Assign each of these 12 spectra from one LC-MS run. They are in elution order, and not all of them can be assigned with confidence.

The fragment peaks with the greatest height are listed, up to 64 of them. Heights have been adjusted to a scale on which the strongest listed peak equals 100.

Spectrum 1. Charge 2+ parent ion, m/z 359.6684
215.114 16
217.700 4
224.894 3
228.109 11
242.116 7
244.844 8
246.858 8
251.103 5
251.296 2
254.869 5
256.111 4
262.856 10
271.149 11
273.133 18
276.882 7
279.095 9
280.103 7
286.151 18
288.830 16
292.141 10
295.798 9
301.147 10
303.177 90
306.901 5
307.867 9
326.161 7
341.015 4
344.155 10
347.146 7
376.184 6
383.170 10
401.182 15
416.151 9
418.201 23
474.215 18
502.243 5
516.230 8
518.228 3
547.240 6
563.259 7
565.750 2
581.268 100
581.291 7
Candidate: not identified

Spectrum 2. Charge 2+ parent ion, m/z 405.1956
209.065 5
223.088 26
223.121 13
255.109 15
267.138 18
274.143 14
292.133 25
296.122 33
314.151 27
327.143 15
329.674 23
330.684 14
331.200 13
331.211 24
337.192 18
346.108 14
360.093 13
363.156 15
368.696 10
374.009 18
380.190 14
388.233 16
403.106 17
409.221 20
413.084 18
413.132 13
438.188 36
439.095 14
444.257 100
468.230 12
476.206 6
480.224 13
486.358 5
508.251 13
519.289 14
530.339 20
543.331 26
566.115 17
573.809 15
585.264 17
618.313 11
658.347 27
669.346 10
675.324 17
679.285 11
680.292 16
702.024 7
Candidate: no peptide assigned

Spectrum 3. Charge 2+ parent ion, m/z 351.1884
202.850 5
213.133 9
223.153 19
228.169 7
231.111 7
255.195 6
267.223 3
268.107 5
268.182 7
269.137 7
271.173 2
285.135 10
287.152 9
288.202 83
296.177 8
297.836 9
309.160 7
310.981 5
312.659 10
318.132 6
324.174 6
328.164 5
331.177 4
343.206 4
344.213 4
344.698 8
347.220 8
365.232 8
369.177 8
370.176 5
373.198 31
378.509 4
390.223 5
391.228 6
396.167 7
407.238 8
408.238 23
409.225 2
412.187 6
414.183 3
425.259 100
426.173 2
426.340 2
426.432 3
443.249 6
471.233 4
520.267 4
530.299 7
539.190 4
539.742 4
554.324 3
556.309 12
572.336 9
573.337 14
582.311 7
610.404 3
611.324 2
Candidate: unassigned

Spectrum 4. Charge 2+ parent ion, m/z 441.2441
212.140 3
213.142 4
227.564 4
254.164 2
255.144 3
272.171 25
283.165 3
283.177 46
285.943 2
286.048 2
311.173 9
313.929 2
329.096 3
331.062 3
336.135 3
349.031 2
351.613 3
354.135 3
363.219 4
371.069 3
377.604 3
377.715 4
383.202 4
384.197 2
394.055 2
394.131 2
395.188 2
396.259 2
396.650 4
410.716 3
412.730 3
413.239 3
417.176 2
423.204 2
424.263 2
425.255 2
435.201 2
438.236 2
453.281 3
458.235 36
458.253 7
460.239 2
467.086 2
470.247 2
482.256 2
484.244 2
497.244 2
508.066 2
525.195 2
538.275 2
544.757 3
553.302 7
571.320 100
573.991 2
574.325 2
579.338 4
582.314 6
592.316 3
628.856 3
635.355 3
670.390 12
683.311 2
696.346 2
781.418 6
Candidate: unassigned

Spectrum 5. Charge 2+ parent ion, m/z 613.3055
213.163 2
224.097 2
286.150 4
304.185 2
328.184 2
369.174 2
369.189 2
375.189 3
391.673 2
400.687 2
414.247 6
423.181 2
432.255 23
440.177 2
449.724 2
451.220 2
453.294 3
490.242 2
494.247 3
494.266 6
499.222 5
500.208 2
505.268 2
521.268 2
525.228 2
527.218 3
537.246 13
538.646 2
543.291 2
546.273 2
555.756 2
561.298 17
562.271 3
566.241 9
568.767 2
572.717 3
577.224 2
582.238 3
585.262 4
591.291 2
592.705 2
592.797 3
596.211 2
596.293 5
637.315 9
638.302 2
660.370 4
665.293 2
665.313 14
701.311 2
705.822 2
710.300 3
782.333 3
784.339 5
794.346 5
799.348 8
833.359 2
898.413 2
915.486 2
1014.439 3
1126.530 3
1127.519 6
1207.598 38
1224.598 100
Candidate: no reliable match

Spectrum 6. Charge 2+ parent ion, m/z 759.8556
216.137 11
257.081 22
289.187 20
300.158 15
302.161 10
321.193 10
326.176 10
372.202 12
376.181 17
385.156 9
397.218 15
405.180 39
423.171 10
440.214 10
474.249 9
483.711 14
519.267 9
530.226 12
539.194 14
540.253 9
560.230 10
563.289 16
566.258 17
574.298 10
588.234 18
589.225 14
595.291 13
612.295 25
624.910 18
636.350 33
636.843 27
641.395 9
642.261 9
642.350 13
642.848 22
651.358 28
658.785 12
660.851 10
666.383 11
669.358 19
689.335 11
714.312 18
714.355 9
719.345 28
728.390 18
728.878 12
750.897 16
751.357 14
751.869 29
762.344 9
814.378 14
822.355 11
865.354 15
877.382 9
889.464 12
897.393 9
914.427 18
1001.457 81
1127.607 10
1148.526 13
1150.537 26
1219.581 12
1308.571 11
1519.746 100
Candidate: no peptide assigned

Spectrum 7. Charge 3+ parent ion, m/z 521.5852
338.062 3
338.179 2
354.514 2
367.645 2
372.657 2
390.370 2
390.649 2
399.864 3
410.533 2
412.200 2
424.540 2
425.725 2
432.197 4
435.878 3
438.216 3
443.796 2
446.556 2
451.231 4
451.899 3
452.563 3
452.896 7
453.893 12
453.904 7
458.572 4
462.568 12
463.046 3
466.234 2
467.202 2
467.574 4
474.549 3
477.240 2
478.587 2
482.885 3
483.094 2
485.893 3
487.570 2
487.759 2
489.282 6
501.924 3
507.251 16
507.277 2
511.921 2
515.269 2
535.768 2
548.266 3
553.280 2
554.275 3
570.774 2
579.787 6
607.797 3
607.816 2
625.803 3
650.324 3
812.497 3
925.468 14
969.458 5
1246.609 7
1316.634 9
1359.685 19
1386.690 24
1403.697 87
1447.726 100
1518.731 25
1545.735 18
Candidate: not identified

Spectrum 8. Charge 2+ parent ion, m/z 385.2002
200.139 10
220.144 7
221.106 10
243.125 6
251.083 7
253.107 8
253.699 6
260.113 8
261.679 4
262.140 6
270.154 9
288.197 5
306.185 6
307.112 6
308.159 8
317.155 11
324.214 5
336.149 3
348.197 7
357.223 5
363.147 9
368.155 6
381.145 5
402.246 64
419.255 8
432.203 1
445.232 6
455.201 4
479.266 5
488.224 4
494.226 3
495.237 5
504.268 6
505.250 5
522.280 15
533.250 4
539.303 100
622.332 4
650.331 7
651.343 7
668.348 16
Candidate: TEAGVHR
Match probability: 25%
Ion assignments: y5++ (270.154), y5-NH3+ (522.280), y5+ (539.303), y6-H2O+ (650.331), y6+ (668.348)

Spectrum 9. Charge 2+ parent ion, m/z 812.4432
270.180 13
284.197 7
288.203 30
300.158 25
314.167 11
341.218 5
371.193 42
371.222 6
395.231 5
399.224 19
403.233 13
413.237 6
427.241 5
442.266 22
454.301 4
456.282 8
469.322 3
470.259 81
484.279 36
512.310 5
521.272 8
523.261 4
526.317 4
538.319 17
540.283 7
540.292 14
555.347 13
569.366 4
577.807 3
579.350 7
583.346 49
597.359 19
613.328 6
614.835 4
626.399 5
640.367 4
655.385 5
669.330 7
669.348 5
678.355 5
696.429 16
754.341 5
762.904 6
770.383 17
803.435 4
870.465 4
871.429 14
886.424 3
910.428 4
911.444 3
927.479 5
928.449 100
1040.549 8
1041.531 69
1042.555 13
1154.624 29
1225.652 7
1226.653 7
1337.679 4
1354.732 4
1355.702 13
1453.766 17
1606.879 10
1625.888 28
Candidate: unidentified
Several fragments fit a peptide of similar m/z: VAVEAILGTTEHNIR (2+, m/z 811.95): b3+ (270.180), y2+ (288.203), b4+ (399.224), b5+ (470.259), b6+ (583.346), b7+ (696.429), y9+ (1040.549)

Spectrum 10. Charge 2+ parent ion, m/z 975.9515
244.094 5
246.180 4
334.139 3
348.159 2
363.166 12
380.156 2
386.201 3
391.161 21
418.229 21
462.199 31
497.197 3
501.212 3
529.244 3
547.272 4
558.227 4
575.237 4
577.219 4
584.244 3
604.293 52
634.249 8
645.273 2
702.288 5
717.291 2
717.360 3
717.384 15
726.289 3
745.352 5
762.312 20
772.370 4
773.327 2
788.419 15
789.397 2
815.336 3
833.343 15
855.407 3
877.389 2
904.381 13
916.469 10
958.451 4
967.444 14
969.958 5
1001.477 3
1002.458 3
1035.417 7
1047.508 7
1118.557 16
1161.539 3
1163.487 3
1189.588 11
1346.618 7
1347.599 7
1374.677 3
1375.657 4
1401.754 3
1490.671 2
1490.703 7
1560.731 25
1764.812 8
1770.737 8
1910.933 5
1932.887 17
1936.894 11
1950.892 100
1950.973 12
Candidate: no reliable match

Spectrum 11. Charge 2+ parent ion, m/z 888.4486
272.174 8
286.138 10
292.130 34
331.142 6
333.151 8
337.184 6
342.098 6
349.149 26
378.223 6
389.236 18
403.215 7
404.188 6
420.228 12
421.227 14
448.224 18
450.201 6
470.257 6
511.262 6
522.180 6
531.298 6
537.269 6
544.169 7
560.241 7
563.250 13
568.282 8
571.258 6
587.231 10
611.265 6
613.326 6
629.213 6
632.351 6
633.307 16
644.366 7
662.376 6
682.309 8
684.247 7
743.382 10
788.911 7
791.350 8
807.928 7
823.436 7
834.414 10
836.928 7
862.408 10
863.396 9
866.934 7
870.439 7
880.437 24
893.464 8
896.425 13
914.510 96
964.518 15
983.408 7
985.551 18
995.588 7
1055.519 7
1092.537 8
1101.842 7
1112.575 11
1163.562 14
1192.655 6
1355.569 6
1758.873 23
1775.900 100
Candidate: unidentified

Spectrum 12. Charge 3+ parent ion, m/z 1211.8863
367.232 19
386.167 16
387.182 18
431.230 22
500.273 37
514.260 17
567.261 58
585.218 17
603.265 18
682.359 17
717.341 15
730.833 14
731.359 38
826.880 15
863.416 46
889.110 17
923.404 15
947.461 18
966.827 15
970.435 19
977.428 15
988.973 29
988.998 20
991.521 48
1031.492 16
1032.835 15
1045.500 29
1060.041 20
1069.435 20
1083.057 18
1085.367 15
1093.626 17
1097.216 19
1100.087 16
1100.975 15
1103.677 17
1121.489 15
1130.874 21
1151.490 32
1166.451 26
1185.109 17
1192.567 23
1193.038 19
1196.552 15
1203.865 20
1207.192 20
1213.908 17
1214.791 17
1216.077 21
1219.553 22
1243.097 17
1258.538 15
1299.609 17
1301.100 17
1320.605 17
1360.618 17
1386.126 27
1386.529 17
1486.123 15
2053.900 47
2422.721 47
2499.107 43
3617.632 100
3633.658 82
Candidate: unidentified

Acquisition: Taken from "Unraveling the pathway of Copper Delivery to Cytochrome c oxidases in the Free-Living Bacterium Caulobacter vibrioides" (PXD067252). The sample comes from Caulobacter vibrioides NA1000. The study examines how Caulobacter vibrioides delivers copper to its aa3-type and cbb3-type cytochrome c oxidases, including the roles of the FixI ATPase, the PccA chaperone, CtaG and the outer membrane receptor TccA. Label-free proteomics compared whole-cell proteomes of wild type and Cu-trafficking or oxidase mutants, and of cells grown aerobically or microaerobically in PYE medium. Conditions of this sample: strain: NA1000; material: whole cells. Proteins were proteolysed with trypsin. For these measurements the instrument was timsTOF Pro.